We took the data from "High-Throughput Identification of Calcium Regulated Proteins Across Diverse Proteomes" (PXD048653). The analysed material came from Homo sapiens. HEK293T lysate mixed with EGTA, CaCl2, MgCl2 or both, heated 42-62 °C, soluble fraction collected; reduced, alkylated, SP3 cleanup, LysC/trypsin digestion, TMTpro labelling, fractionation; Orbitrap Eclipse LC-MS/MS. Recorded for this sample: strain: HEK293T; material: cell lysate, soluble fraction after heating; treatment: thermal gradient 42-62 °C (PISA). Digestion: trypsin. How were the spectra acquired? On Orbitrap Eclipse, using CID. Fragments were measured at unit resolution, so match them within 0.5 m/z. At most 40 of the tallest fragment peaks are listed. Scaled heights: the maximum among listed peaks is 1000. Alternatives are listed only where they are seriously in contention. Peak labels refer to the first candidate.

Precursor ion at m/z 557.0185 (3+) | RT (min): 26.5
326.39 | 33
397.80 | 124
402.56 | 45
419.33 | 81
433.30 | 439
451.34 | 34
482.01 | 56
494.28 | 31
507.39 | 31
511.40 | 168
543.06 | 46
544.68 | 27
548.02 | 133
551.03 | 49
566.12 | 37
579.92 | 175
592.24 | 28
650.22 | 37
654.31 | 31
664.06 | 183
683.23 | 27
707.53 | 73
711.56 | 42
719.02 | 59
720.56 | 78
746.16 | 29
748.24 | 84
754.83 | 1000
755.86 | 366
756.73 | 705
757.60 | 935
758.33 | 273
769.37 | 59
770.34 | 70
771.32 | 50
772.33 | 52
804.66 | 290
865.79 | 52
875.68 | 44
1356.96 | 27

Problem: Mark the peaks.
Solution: 511.40 y5, 707.53 y7, 804.66 y8, 875.68 y9, 397.80 b2(2+), 865.79 b3, 433.30 b3(2+), 482.01 b4(2+), 579.92 b6(2+), 664.06 b8(2+), 748.24 b10(2+), 326.39 y3-NH3

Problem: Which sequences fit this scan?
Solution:
1. [+304.2071]-GK[+304.2071]APPVPAPAR - 99%

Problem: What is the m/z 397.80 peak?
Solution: The peak at m/z 397.80 comes from b2(2+), that is, the first 2 residues (GK), charge 2+.

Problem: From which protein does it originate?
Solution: Coiled-coil and C2 domain-containing protein 1A (CC2D1A, Q6P1N0), residues 825 to 835.

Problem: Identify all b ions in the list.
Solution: b2, b3, b4, b6, b8 and b10.

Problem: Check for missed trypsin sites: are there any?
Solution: Cleavage was missed after K2, for a total of 1.